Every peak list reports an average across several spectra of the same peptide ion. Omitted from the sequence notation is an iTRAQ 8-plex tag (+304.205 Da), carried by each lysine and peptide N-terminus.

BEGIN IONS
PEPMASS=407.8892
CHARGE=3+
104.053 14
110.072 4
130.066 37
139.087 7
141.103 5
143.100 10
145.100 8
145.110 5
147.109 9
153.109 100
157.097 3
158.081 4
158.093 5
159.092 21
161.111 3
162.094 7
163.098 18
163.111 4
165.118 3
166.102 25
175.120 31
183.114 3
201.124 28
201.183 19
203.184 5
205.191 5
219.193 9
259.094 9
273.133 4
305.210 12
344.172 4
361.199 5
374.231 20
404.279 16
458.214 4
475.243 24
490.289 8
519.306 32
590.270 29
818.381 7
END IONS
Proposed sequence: VDIDNWR
Probability correct: 99%
Mods: only the fixed ones | Chemical formula: C47[13C]7H84N15[15N]O16 | Calculated monoisotopic mass: 1220.6456 Da | Bond coverage: 6 of 6 | Order not fixed by the main ion series: none
Fragment assignments:
m/z 519.306: b2
m/z 175.120: y1
m/z 590.270: y4
m/z 475.243: y3
m/z 159.092: W immonium
m/z 404.279: b1
m/z 305.210: tag ion
m/z 818.381: y6
m/z 158.093: y1-NH3
m/z 361.199: y2
m/z 344.172: y2-NH3
m/z 458.214: y3-NH3

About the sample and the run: The sample material stems from Escherichia coli. The fragmentation method was HCD.